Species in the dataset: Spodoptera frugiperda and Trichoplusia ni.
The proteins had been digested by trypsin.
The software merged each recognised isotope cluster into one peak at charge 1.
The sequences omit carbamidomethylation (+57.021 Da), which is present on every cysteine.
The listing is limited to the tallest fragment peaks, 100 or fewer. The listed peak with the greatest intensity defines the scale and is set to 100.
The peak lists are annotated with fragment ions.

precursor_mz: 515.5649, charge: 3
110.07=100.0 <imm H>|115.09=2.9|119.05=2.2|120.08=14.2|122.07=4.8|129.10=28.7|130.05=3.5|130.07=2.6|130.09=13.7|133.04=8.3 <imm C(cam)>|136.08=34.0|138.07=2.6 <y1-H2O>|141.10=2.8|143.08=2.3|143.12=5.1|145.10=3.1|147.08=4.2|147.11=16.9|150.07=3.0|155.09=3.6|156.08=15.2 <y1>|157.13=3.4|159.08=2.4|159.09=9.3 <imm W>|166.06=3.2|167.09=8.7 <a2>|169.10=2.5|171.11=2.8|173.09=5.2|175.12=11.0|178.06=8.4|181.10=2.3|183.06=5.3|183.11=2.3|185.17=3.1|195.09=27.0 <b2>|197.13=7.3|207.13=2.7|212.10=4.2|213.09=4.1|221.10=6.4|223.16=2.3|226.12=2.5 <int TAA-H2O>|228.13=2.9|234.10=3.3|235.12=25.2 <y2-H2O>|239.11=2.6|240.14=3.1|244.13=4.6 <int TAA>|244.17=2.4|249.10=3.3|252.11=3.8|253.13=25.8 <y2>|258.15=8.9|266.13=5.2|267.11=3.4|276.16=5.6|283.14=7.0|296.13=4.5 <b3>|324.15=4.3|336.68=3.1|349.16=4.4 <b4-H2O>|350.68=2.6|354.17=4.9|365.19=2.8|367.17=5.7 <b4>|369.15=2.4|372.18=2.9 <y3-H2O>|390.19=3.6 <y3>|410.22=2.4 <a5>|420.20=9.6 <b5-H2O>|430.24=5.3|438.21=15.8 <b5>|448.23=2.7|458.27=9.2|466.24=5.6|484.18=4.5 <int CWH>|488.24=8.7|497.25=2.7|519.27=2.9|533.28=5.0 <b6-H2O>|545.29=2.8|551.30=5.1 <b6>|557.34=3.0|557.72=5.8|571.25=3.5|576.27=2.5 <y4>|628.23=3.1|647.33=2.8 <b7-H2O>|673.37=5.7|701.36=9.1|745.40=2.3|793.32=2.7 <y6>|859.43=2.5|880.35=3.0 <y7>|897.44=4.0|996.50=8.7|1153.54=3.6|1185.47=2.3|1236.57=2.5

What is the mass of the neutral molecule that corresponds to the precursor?
1543.673 Da, from (m/z − 1.00728) × 3.

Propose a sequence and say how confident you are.
GHTAALNSGCWHPH
Est. probability: 99%

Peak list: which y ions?
y1, y2, y3, y4, y6 and y7.